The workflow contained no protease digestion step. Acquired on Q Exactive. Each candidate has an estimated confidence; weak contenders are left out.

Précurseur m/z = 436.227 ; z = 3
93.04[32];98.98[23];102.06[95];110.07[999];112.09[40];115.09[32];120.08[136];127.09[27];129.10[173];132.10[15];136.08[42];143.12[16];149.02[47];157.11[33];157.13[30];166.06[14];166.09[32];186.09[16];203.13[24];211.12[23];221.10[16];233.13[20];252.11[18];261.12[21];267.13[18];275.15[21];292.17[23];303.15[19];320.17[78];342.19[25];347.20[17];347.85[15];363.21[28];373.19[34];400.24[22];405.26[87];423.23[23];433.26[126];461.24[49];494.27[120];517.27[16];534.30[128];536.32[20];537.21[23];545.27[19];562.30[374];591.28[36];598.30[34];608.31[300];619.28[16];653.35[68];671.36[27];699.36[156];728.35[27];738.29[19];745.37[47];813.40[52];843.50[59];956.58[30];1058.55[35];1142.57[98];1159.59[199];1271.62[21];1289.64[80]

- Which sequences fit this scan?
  {"RYIEHNARTF": "99%"}

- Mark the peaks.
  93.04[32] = none;98.98[23] = none;102.06[95] = imm E;110.07[999] = imm H;112.09[40] = imm R-NH3;115.09[32] = none;120.08[136] = imm F;127.09[27] = none;129.10[173] = none;132.10[15] = none;136.08[42] = imm Y;143.12[16] = none;149.02[47] = none;157.11[33] = none;157.13[30] = none;166.06[14] = none;166.09[32] = y1+;186.09[16] = internal NA;203.13[24] = none;211.12[23] = none;221.10[16] = none;233.13[20] = none;252.11[18] = internal HN;261.12[21] = none;267.13[18] = y2+;275.15[21] = none;292.17[23] = a2+;303.15[19] = b2-NH3+;320.17[78] = b2+;342.19[25] = internal NAR;347.20[17] = none;347.85[15] = none;363.21[28] = none;373.19[34] = y6++;400.24[22] = none;405.26[87] = a3+;423.23[23] = y3+;433.26[126] = b3+;461.24[49] = none;494.27[120] = y4+;517.27[16] = none;534.30[128] = a4+;536.32[20] = none;537.21[23] = none;545.27[19] = b4-NH3+;562.30[374] = b4+;591.28[36] = y5-NH3+;598.30[34] = none;608.31[300] = y5+;619.28[16] = none;653.35[68] = none;671.36[27] = a5+;699.36[156] = b5+;728.35[27] = y6-NH3+;738.29[19] = none;745.37[47] = y6+;813.40[52] = b6+;843.50[59] = none;956.58[30] = none;1058.55[35] = none;1142.57[98] = none;1159.59[199] = none;1271.62[21] = none;1289.64[80] = none

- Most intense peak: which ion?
  The ion at m/z 110.07 is imm H, corresponding to the immonium ion of histidine.